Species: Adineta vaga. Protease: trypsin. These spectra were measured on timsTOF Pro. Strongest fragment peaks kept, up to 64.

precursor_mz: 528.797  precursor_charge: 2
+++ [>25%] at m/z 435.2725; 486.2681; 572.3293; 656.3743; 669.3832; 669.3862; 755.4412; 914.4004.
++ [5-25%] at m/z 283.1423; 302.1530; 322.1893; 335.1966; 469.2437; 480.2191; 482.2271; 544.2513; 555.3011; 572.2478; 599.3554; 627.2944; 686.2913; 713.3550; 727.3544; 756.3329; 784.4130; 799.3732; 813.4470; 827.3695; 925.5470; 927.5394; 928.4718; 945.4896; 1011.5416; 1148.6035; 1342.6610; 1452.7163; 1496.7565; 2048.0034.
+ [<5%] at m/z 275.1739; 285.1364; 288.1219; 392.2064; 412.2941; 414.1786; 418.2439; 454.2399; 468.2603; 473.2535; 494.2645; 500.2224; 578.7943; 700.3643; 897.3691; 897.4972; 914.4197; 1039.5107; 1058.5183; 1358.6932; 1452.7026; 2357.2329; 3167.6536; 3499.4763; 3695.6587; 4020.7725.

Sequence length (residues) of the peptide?
11 residues in total.

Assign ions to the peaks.
275.1739 [y3] | 486.2681 [y5] | 599.3554 [y6] | 656.3743 [y7] | 755.4412 [y8] | 925.5470 [y10] | 302.1530 [b3] | 469.2437 [y5-NH3] | 283.1423 [int. PNA]

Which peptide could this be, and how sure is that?
MGIVGLPNAGK, 0.99
Likely interfering peptide: SAEFHNIDPHLFR [z=3] - 288.1219 [b3] | 322.1893 [y2] | 435.2725 [y3] | 572.2478 [b5] | 572.3293 [y4] | 669.3832 [y5] | 686.2913 [b6] | 784.4130 [y6] | 799.3732 [b7] | 897.4972 [y7] | 914.4004 [b8] | 1011.5416 [y8] | 1148.6035 [y9]